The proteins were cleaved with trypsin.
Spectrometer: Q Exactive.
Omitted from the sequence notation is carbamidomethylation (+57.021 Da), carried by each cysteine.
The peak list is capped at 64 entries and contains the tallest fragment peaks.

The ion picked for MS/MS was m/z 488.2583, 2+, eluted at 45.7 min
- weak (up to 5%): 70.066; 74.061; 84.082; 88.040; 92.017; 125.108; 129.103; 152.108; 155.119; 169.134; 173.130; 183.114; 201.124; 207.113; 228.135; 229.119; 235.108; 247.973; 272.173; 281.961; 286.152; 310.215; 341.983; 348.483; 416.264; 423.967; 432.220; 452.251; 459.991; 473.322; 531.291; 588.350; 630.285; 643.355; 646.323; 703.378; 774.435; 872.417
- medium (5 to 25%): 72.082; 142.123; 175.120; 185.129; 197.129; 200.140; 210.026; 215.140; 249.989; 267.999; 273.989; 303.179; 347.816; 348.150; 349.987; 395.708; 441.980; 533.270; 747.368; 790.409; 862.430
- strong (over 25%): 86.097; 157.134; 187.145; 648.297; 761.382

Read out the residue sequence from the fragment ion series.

The 2+ precursor at m/z 488.2583 corresponds to a neutral mass of 974.502 Da.

y fragments, read from the C-terminus, starting with one water and one proton (19.018):
y1 175.120: +156.102 = R
y2 303.179: +128.059 = Q
y3 432.220: +129.041 = E
y4 533.270: +101.050 = T
y5 648.297: +115.027 = D
y6 761.382: +113.085 = L/I
y7 862.430: +101.048 = T
Subtract the last y ion from the whole peptide (MH+): 113.08 = L/I

LTIDTEQR matches; calculated mass 974.503 Da. Note that the steps do not separate L from I.

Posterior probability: 0.99
Annotation:
m/z 175.120: y1
m/z 303.179: y2
m/z 432.220: y3
m/z 533.270: y4
m/z 648.297: y5
m/z 761.382: y6
m/z 862.430: y7
m/z 215.140: b2
m/z 286.152: y2-NH3
m/z 630.285: y5-H2O
m/z 197.129: b2-H2O
m/z 310.215: b3-H2O
m/z 187.145: a2
m/z 201.124: internal ID-CO
m/z 229.119: internal ID
m/z 74.061: imm. T
m/z 86.097: imm. L/I
m/z 88.040: imm. D